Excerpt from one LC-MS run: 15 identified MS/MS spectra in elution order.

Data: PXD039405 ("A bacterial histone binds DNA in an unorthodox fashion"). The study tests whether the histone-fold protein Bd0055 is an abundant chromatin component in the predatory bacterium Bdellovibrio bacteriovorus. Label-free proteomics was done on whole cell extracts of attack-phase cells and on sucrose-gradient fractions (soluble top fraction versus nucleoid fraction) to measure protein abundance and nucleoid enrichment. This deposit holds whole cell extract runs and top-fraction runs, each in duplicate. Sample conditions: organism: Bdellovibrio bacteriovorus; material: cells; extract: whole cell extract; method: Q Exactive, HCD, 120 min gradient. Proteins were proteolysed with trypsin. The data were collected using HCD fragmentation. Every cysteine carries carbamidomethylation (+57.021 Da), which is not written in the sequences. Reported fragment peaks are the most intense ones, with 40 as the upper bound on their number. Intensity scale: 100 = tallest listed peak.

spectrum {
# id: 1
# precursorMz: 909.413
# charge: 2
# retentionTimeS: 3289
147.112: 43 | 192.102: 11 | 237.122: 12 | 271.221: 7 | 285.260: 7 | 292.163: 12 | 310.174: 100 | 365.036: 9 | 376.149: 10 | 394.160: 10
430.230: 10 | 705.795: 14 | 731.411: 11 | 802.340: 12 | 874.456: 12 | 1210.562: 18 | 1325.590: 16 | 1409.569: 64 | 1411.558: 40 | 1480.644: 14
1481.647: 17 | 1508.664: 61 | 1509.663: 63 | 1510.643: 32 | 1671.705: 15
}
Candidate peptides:
  YTEVDGNRDTEEVYK: 0.90
Annotation: y1 147.112; y2 310.174; y10 1210.562; y11 1325.590; b3 394.160; b12 1409.569; b14 1671.705; y2-H2O 292.163; b3-H2O 376.149; a2 237.122

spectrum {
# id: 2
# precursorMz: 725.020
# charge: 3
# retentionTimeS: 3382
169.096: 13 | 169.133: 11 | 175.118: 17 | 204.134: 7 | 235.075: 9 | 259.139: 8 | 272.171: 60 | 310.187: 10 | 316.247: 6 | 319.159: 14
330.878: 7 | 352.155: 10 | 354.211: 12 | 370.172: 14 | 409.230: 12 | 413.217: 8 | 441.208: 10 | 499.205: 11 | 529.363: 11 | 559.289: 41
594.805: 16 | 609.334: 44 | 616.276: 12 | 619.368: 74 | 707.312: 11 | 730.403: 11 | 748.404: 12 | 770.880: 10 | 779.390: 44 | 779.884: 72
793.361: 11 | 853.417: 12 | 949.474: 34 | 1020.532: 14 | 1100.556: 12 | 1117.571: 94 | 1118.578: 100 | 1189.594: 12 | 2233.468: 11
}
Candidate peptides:
  AGGPVSM[+15.9949]PSGQAPASNEPLHPR: 0.90
Annotation: y1 175.118; y2 272.171; y3 409.230; y5 619.368; y5++ 310.187; y6 748.404; y8 949.474; y9 1020.532; y10 1117.571; y10++ 559.289; y11++ 594.805; y15++ 779.390; b7 616.276; y6-H2O 730.403; y10-NH3 1100.556; y15-NH3++ 770.880; int AP 169.096; int SM[+15.9949] 235.075; int PSGQ 370.172; int PSGQA 441.208; y10 iso1 1118.578

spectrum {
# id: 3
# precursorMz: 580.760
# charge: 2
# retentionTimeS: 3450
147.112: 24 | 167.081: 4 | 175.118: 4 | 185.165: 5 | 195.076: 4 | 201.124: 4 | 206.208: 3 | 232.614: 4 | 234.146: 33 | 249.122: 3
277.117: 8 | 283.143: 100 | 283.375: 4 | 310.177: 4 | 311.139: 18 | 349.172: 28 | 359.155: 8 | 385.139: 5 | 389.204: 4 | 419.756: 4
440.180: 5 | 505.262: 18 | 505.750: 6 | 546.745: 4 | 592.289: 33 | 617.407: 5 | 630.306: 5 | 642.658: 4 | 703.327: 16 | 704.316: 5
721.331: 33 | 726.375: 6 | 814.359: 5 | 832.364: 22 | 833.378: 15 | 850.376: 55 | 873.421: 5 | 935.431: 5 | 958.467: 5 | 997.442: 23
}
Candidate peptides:
  YFEESGVDSK: 0.99
Annotation: y1 147.112; y2 234.146; y3 349.172; y5 505.262; y6 592.289; y7 721.331; y8 850.376; y9 997.442; b2 311.139; b3 440.180; y7-H2O 703.327; y7-NH3 704.316; y8-H2O 832.364; a2 283.143; int FE-CO 249.122; int FE 277.117; int SGVD 359.155

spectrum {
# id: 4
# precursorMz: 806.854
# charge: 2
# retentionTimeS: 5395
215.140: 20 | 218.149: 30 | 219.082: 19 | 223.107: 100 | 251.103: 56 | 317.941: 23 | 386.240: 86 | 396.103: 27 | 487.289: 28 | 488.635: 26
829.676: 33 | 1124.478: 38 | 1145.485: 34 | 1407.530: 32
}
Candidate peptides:
  SYFAM[+15.9949]SM[+15.9949]FETPAAK: 0.90
Annotation: y2 218.149; y4 386.240; y5 487.289; b2 251.103; a2 223.107; int AM[+15.9949] 219.082

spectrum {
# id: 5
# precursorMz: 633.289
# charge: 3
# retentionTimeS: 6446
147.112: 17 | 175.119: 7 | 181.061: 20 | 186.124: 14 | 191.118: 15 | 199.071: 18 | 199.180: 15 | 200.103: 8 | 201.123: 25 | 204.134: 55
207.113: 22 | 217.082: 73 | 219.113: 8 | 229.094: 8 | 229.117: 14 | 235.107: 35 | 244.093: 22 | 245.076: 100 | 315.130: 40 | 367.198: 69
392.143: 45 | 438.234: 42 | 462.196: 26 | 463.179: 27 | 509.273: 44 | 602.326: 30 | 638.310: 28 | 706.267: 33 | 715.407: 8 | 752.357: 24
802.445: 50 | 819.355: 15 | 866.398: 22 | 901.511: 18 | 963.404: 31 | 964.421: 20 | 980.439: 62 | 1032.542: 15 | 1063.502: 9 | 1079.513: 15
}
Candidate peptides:
  DEFAQDLVNNNEAAYGK: 0.99
Annotation: y1 147.112; y2 204.134; y3 367.198; y4 438.234; y5 509.273; y6 638.310; y7 752.357; y8 866.398; y9 980.439; y10 1079.513; b2 245.076; b3 392.143; b4 463.179; b6 706.267; b7 819.355; y2-H2O 186.124; y9-NH3 963.404; a2 217.082; int FA-CO 191.118; int AQ 200.103; int DL-CO 201.123; int FA 219.113; int NN 229.094; int DL 229.117; int QD 244.093; int AQD 315.130; int FAQD 462.196
Probably mixed in: AYMVSLGIAADR (2+), giving y1 175.119; b2 235.107; y6 602.326; y7 715.407; y8 802.445; y9 901.511; y10 1032.542

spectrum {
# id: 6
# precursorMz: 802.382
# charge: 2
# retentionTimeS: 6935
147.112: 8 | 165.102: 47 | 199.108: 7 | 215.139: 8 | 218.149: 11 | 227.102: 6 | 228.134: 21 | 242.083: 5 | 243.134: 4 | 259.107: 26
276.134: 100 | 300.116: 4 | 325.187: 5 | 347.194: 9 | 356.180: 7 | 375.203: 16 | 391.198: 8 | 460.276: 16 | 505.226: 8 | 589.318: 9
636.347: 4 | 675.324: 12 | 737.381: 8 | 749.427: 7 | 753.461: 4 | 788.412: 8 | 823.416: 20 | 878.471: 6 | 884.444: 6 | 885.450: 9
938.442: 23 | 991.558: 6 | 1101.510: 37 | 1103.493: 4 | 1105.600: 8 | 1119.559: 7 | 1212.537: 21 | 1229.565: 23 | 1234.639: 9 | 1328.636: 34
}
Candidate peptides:
  FQVQYDSFELEAK: 0.99
Annotation: y1 147.112; y2 218.149; y3 347.194; y4 460.276; y5 589.318; y7 823.416; y8 938.442; y9 1101.510; y10 1229.565; y11 1328.636; b2 276.134; b3 375.203; y10-NH3 1212.537; b2-NH3 259.107; int EL-CO 215.139; int QV 228.134; int EL 243.134; int VQY 391.198

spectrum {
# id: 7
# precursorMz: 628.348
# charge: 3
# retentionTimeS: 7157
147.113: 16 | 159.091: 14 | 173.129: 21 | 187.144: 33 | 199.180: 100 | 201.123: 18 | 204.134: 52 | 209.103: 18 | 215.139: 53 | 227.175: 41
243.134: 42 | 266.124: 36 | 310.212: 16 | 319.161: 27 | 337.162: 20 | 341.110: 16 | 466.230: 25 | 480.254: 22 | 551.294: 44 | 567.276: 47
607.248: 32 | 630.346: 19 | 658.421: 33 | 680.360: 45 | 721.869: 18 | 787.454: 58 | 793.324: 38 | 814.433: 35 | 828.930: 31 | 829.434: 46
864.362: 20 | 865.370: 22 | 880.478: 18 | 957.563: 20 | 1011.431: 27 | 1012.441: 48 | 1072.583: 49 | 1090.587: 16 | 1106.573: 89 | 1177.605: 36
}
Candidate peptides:
  LLTLAGHAPESILTFDGK: 0.99
Annotation: y1 147.113; y2 204.134; y3 319.161; y4 466.230; y5 567.276; y6 680.360; y8 880.478; y10 1106.573; y11 1177.605; y14++ 721.869; y16++ 828.930; b2 227.175; b11 1090.587; b3-H2O 310.212; b11-H2O 1072.583; a2 199.180; int SI-CO 173.129; int LT-CO 187.144; int SI 201.123; int HA 209.103; int LT 215.139; int AGH 266.124; int AGHA 337.162; y16++ iso1 829.434

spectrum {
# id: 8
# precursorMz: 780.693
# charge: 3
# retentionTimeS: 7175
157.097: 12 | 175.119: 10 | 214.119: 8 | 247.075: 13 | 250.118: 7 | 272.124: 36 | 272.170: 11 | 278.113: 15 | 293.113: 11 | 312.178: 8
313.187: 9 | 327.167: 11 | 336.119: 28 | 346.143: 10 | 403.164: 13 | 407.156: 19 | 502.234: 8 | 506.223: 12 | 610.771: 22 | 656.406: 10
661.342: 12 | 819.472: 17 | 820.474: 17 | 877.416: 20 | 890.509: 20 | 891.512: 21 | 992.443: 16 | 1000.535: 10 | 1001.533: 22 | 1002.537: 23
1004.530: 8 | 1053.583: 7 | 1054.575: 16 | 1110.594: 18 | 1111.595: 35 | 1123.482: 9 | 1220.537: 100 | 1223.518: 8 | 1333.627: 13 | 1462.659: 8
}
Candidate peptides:
  GVDMVVNYELPMDSESYVHR: 0.99
Annotation: y1 175.119; y2 312.178; y5 661.342; y7 877.416; y8 992.443; y9 1123.482; y10 1220.537; y10++ 610.771; y11 1333.627; y12 1462.659; b2 157.097; b3 272.124; b4 403.164; b5 502.234; int VN 214.119; int DM 247.075; int NY-CO 250.118; int NY 278.113; int YE 293.113; int VVN 313.187; int VDM 346.143; int NYE 407.156; int VNYE 506.223

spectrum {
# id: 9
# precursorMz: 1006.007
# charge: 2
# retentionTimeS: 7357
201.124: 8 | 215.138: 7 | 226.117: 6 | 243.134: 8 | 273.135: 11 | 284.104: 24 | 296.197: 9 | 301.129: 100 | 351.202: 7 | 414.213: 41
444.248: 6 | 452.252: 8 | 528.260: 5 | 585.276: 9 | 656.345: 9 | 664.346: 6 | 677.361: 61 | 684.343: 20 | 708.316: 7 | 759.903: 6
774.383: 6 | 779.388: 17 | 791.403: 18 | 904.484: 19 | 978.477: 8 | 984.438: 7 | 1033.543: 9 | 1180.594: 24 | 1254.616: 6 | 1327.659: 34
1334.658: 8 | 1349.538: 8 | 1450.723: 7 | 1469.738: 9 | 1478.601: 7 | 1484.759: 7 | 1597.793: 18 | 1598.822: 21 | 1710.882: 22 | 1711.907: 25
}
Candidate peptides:
  YHLNGVFFELNPQTGFK: 0.99
Annotation: y3 351.202; y4 452.252; y6 677.361; y7 791.403; y8 904.484; y9 1033.543; y10 1180.594; y11 1327.659; y11++ 664.346; y14 1597.793; y15 1710.882; b2 301.129; b3 414.213; b4 528.260; b5 585.276; b6 684.343; b8 978.477; b11 1334.658; y7-NH3 774.383; a2 273.135; int EL-CO 215.138; int PQ 226.117; int EL 243.134

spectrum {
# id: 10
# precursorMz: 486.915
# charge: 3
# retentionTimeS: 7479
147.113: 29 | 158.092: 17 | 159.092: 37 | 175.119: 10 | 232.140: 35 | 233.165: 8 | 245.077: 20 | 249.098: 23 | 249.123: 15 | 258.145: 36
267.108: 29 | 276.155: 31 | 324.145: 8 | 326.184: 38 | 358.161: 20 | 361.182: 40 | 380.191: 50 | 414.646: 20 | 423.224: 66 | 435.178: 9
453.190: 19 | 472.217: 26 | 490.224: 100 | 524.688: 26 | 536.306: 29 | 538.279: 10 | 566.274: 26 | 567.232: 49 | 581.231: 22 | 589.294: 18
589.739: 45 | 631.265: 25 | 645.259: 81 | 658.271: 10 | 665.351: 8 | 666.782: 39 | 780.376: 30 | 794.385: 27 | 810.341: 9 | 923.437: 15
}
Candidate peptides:
  LEHWLDELFEK: 0.99
Annotation: y1 147.113; y2 276.155; y3 423.224; y4 536.306; y5 665.351; y6 780.376; b3 380.191; b4 566.274; b6 794.385; b7 923.437; y2-H2O 258.145; a4 538.279; int LDE 358.161; int EHW-H2O 435.178; int EHW 453.190; immonium W 159.092

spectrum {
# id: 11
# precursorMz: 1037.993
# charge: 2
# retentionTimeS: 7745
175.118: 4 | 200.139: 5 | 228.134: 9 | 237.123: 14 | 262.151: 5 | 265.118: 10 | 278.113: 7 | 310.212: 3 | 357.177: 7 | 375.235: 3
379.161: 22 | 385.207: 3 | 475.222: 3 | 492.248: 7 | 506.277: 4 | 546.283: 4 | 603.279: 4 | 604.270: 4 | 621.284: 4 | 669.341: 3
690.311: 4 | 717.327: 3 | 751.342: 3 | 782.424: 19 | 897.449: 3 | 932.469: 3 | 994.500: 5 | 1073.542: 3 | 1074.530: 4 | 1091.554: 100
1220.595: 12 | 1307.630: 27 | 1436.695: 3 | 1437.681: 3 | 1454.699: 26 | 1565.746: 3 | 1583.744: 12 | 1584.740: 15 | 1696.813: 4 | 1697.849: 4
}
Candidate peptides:
  TYNLEFSEPPDLYMISR: 0.99
Annotation: y1 175.118; y2 262.151; y3 375.235; y4 506.277; y5 669.341; y6 782.424; y7 897.449; y8 994.500; y9 1091.554; y9++ 546.283; y10 1220.595; y11 1307.630; y12 1454.699; y13 1583.744; y14 1696.813; b2 265.118; b3 379.161; b4 492.248; b5 621.284; y9-H2O 1073.542; y9-NH3 1074.530; y12-H2O 1436.695; y12-NH3 1437.681; y13-H2O 1565.746; b4-NH3 475.222; b5-H2O 603.279; b5-NH3 604.270; a2 237.123; int NL-CO 200.139; int NL 228.134; int YN 278.113; int NLE 357.177; int PPDLYM 717.327; y13 iso1 1584.740

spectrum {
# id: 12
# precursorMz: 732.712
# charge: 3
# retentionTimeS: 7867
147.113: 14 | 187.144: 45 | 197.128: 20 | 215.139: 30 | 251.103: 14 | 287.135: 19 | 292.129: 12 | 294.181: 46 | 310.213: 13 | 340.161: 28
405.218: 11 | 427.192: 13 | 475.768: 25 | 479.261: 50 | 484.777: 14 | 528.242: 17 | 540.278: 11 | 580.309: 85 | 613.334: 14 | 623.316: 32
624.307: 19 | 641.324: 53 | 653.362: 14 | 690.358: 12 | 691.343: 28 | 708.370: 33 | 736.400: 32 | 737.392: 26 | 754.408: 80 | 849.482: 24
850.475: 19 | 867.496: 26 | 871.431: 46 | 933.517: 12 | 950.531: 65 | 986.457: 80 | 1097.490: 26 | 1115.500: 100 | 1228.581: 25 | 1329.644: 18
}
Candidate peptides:
  TPGANSLLLTIEDYQTGQFK: 0.99
Annotation: y1 147.113; y2 294.181; y4 479.261; y5 580.309; y6 708.370; y7 871.431; y8 986.457; y9 1115.500; y10 1228.581; y11 1329.644; b6 528.242; b7 641.324; b8 754.408; b9 867.496; y6-H2O 690.358; y6-NH3 691.343; y9-H2O 1097.490; b7-H2O 623.316; b8-H2O 736.400; b9-H2O 849.482; b9-NH3 850.475; b10-H2O 950.531; a7 613.334; int LT-CO 187.144; int LT-H2O 197.128; int LT 215.139; int QTG 287.135; int YQ 292.129; int PGAN 340.161; int PGANS 427.192; int PGANSL 540.278

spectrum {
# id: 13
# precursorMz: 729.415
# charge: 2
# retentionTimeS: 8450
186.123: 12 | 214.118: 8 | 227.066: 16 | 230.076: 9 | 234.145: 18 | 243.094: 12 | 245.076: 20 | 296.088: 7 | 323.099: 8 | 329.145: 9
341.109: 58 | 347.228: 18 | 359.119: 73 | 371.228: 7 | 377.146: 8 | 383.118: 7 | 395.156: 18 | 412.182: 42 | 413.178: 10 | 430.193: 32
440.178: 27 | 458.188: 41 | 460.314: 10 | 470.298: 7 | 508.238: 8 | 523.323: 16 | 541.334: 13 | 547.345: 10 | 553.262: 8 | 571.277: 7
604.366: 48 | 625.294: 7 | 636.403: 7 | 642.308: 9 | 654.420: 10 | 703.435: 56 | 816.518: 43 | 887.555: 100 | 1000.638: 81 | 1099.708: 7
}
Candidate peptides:
  EDNVIAIVGSLLSK: 0.99
Annotation: y2 234.145; y3 347.228; y4 460.314; y5 547.345; y6 604.366; y7 703.435; y8 816.518; y9 887.555; y10 1000.638; y11 1099.708; b2 245.076; b3 359.119; b4 458.188; b5 571.277; b6 642.308; b2-H2O 227.066; b3-H2O 341.109; b4-H2O 440.178; b5-H2O 553.262; a4 430.193; int NV-CO 186.123; int NV 214.118; int DN 230.076; int DNV 329.145; int GSLL 371.228

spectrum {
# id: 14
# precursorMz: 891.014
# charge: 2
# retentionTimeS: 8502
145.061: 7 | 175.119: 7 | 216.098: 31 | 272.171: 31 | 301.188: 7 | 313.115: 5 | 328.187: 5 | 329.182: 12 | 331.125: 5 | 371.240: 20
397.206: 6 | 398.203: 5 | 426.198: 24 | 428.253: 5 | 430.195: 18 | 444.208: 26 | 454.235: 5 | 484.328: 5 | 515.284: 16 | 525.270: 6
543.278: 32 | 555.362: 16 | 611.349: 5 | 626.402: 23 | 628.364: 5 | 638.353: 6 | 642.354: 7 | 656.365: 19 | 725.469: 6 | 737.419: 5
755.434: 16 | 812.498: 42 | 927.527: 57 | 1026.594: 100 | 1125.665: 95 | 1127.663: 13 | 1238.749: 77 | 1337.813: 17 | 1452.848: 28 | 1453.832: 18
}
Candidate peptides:
  SGAIDVLVVDSVAALVPR: 0.99
Annotation: y1 175.119; y2 272.171; y3 371.240; y4 484.328; y5 555.362; y6 626.402; y7 725.469; y8 812.498; y9 927.527; y10 1026.594; y11 1125.665; y12 1238.749; y13 1337.813; y14 1452.848; b2 145.061; b3 216.098; b4 329.182; b5 444.208; b6 543.278; b7 656.365; b8 755.434; b5-H2O 426.198; b6-H2O 525.270; b7-H2O 638.353; b8-H2O 737.419; a4 301.188; a6 515.284; a7 628.364; int IDV 328.187

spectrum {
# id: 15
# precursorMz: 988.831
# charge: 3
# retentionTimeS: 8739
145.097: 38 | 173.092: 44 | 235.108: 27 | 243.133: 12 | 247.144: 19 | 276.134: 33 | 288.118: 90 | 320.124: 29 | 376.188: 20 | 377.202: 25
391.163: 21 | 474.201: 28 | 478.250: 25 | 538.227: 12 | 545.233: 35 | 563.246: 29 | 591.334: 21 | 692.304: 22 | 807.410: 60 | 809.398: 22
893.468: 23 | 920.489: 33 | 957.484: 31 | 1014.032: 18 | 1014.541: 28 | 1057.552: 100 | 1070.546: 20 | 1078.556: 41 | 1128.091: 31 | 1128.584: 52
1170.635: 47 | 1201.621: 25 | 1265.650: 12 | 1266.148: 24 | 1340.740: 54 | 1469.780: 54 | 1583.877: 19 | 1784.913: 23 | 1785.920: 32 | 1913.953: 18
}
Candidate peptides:
  TADFGAFVELESDIEGLIHISELTTEK: 0.99
Annotation: y3 377.202; y4 478.250; y5 591.334; y7 807.410; y8 920.489; y9 1057.552; y10 1170.635; y12 1340.740; y13 1469.780; y16 1784.913; y17 1913.953; y17++ 957.484; y18++ 1014.032; y19++ 1078.556; y20++ 1128.091; y21++ 1201.621; y23++ 1265.650; b2 173.092; b3 288.118; b6 563.246; b5-H2O 474.201; b6-H2O 545.233; b7-H2O 692.304; b20-H2O++ 1070.546; a2 145.097; int EL 243.133; int FV 247.144; int FGA 276.134; int DFG 320.124; int FVE 376.188; int ADFG 391.163; y18++ iso1 1014.541; y20++ iso1 1128.584; y23++ iso1 1266.148; y16 iso1 1785.920